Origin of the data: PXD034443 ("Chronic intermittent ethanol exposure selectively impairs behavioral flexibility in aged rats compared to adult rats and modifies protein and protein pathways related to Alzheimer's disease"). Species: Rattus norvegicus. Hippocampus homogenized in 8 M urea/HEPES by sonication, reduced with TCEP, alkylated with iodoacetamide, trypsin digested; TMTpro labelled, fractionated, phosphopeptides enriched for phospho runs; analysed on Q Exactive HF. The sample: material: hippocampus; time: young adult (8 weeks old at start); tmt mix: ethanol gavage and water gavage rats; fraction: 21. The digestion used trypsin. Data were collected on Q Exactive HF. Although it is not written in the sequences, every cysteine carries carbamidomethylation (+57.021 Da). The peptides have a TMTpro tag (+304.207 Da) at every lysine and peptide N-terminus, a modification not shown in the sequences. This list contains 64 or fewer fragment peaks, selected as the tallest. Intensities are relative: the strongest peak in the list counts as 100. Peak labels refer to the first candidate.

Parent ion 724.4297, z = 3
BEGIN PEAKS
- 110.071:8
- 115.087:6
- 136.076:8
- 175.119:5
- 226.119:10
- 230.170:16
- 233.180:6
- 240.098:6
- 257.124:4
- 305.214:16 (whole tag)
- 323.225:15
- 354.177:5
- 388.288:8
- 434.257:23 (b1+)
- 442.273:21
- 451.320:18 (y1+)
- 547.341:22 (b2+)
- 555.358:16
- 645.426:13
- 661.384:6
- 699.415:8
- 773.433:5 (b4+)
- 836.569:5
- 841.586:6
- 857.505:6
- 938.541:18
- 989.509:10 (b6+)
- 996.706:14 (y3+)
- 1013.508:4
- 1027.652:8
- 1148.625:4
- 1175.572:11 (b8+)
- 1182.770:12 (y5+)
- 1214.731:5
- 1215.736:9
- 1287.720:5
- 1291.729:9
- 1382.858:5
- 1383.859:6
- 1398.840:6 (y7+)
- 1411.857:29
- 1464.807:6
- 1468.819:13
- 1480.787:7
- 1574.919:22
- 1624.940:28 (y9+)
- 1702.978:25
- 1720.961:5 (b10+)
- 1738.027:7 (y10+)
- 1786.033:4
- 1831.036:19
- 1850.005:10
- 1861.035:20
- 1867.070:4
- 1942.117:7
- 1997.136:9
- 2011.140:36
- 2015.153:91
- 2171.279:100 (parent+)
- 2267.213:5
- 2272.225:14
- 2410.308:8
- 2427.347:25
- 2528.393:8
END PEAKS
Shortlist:
1. ELPETDADLKK [very strong, 99%]
Modifications: only the fixed ones
Elemental formula: C78[13C]21H166N16[15N]6O30
Precursor mass error: +0.3 ppm
Explained intensity: 31%
Bond coverage: 6 of 10
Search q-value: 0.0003
Neutral mass: 2170.267 Da
Stretches of unproven order: P3-E4, T5-D6, A7-D8, L9-K10